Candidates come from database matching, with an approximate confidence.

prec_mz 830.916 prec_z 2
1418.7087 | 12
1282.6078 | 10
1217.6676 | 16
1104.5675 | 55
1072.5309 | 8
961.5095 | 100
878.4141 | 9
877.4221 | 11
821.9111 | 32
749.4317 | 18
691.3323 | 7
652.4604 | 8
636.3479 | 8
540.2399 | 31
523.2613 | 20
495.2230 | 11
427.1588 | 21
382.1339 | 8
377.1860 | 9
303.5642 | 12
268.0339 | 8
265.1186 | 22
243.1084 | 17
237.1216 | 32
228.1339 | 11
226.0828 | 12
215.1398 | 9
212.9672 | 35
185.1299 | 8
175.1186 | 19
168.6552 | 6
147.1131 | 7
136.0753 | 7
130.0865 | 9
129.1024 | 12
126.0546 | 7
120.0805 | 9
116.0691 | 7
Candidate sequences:
  QNSNIE[+14.0157]PDLIFSNR (prob. 90%)
Mods: methylation on E6 | Molecular formula: C71H113N21O25 | Monoisotopic mass: 1659.8216 Da | Intensity explained: 55% | Cleavages seen: 7 of 13 | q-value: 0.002 | Protein: Low-density lipoprotein receptor-related protein 2 (LRP2, F1N6H1) | Protein's organism: Bos taurus | Precursor neutral mass: 1659.817 Da | Residues whose order the peaks leave open: Q1-N2, S3-I5, P7-D8, F11-N13
Fragment matches: y1 (175.1186) | y4 (523.2613) | y5 (636.3479) | y6 (749.4317) | y8 (961.5095) | y9 (1104.5675) | b2 (243.1084) | b2-NH3 (226.0828) | b4-NH3 (427.1588) | b5-NH3 (540.2399) | precursor-H2O++ (821.9111) | int(NI) (228.1339) | imm F (120.0805)

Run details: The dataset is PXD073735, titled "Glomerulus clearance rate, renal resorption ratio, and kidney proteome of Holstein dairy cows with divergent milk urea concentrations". The sample originates from Bos taurus. The peptides result from digestion with trypsin. Run on Q Exactive HF.